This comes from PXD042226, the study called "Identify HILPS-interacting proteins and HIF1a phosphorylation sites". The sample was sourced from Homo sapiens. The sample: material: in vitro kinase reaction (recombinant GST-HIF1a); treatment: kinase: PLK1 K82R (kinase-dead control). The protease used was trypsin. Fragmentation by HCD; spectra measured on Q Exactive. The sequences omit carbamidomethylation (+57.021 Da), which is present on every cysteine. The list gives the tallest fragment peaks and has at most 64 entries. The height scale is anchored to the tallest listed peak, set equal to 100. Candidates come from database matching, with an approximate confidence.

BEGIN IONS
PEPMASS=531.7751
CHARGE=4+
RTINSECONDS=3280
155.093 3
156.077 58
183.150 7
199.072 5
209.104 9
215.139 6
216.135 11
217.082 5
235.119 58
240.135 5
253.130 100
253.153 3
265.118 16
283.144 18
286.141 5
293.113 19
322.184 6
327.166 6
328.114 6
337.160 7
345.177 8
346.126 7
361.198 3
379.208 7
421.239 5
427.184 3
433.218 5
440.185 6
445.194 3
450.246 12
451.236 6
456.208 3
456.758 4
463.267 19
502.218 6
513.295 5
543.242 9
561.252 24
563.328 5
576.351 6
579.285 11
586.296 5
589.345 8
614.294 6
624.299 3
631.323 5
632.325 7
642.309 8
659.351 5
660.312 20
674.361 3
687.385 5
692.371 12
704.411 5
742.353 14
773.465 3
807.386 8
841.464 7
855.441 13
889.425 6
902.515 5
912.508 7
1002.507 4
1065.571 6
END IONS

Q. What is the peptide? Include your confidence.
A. SKESEVFYELAHQLPLPH
P(correct): 99%

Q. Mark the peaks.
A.
y1: 156.077
int(ES-18): 199.072
int(AH): 209.104
b2: 216.135
int(ES): 217.082
y2-18: 235.119
y2: 253.130
int(YE-28): 265.118
int(YE): 293.113
b3-18: 327.166
int(ESE-18): 328.114
int(AHQ): 337.160
b3: 345.177
int(ESE): 346.126
int(HQL): 379.208
y7^2+: 421.239
int(FYE): 440.185
int(ESEV): 445.194
int(LAHQ): 450.246
y8^2+: 456.758
y4: 463.267
y9^2+: 513.295
b5-18: 543.242
b5: 561.252
y5: 576.351
b11^2+: 642.309
y11^2+: 659.351
y6-17: 687.385
y6: 704.411
b7: 807.386
y7: 841.464
y8: 912.508

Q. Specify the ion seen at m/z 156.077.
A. For m/z 156.077, the assignment is y1: the last residue (H), charge 1+.

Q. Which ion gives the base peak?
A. At m/z 253.130 the ion is y2, which denotes the last 2 residues (PH), charge 1+.